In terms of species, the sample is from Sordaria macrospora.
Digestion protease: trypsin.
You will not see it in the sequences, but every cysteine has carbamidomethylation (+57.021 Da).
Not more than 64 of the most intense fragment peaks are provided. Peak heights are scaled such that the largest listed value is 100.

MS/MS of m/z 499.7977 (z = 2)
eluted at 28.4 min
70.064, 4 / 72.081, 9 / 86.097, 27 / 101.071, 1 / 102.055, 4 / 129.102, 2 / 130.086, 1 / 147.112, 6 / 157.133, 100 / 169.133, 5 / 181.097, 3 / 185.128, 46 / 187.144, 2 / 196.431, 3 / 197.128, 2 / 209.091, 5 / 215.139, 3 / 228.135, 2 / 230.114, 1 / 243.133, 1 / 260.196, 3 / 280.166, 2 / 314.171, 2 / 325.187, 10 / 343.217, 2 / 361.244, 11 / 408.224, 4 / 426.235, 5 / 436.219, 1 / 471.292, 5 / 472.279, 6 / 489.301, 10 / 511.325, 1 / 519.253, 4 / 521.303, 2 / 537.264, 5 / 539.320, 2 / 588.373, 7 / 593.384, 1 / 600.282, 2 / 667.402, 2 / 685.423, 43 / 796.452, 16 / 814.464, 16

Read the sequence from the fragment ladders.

The precursor at m/z 499.7977 with charge 2+ has a neutral mass of 997.581 Da.

y ions in order from the C-terminus, measured from water plus a proton (19.018):
y1 147.112: +128.094 = K
y2 260.196: +113.084 = L/I
y3 361.244: +101.048 = T
y4 489.301: +128.057 = Q
y5 588.373: +99.072 = V
y6 685.423: +97.050 = P
y7 814.464: +129.041 = E
How far from the last y ion to MH+? 184.12 = tentatively A + L/I, order unknown

b series | from N-terminus | start H+ (1.007):
b2 185.128: +184.121 = tentatively A + L/I, order unknown
b3 314.171: +129.043 = E

Partial sequence: [184.121]EPVQTLK. Any L could be I.

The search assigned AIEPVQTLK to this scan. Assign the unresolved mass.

184.121 = AI (calculated 184.121)
Calculated mass 997.581 Da; observed 997.581 Da.

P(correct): 99%
What each peak is: 147.112 = y1 | 260.196 = y2 | 361.244 = y3 | 489.301 = y4 | 588.373 = y5 | 685.423 = y6 | 343.217 = y6(2+) | 814.464 = y7 | 185.128 = b2 | 314.171 = b3 | 129.102 = y1-18 | 130.086 = y1-17 | 471.292 = y4-18 | 472.279 = y4-17 | 796.452 = y7-18 | 157.133 = a2 | 169.133 = int. PV-28 | 187.144 = int. TL-28 | 197.128 = int. PV | 215.139 = int. TL | 228.135 = int. VQ | 230.114 = int. QT | 243.133 = int. IE | 325.187 = int. PVQ | 426.235 = int. PVQT | 539.320 = int. PVQTL | 70.064 = imm(P) | 72.081 = imm(V) | 86.097 = imm(L/I) | 101.071 = imm(Q) | 102.055 = imm(E)